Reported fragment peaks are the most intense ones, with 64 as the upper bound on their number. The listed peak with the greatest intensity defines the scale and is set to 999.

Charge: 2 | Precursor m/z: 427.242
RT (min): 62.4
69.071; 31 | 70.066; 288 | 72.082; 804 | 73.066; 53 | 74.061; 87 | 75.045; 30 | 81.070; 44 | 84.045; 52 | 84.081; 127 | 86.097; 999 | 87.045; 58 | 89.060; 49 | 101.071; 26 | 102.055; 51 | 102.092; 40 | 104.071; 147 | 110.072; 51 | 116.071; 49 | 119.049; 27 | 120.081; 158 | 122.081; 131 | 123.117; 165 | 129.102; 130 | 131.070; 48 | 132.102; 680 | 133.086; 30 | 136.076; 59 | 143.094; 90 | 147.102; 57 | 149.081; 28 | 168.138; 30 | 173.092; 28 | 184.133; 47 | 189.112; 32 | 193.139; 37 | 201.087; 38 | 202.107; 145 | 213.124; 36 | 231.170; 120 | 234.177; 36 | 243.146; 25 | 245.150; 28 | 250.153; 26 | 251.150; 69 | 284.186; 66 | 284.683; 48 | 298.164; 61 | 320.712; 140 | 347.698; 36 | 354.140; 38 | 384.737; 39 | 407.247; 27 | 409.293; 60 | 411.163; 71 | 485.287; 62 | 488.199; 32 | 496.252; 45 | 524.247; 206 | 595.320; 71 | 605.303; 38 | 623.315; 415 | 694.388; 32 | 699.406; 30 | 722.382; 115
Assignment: SEHGLVVI
Assignment confidence: very strong
Protein match: S-formylglutathione hydrolase (ESD, P10768); Position in protein: 72-79; Order not fixed by the main ion series: S1-H3
Assigned peaks: y1 = 132.102; y2 = 231.170; b3 = 354.140; b4 = 411.163; b5 = 524.247; b6 = 623.315; b7 = 722.382; b6-H2O = 605.303; a5 = 496.252; a6 = 595.320; a7 = 694.388; imm V = 72.082; imm E-H2O = 84.045; imm L/I = 86.097; imm E = 102.055; imm H = 110.072

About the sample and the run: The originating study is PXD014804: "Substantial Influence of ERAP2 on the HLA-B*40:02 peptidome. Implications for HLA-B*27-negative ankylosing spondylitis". Sample origin: Homo sapiens. Recorded for this sample: strain: HMy2.C1R transfected with HLA-B*40:02; material: B lymphoblastoid cells; extract: HLA class I-bound peptides (W6/32 immunoaffinity, acid elution). These peptides were analyzed without prior protease digestion. Data were collected with HCD fragmentation on Q Exactive.